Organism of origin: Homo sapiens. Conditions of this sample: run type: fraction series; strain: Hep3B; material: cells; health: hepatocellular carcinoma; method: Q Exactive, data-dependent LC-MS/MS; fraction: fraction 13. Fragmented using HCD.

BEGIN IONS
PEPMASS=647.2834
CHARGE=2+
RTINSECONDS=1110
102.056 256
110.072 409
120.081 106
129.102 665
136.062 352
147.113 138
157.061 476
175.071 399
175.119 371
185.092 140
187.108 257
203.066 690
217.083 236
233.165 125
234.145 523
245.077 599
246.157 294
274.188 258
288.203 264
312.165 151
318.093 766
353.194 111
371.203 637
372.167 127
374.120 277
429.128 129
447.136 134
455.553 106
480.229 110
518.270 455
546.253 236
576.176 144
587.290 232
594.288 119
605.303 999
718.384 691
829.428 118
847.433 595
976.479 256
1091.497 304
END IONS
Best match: SDDEELSFHSK (prob. 0.99)
Precursor mass error: +0.1 ppm
Matched intensity: 78%
Organism: Homo sapiens
Measured neutral mass: 1292.552 Da
Stretches of unproven order: S1-D2
Fragment assignments: 147.113 = y1 +K, 234.145 = y2 +S, 371.203 = y3 +H, 518.270 = y4 +F, 605.303 = y5 +S, 718.384 = y6 +L, 847.433 = y7 +E, 976.479 = y8 +E, 1091.497 = y9 +D, 546.253 = y9 2+, 203.066 = b2 +SD, 318.093 = b3 +D, 447.136 = b4 +E, 576.176 = b5 +E, 129.102 = y1-H2O, 353.194 = y3-H2O, 587.290 = y5-H2O, 829.428 = y7-H2O, 480.229 = y8-NH3 2+, 429.128 = b4-H2O, 175.071 = a2, 217.083 = int(DE-CO), 245.077 = int(DE), 372.167 = int(SFH), 374.120 = int(DEE), 102.056 = immonium E, 110.072 = immonium H, 120.081 = immonium F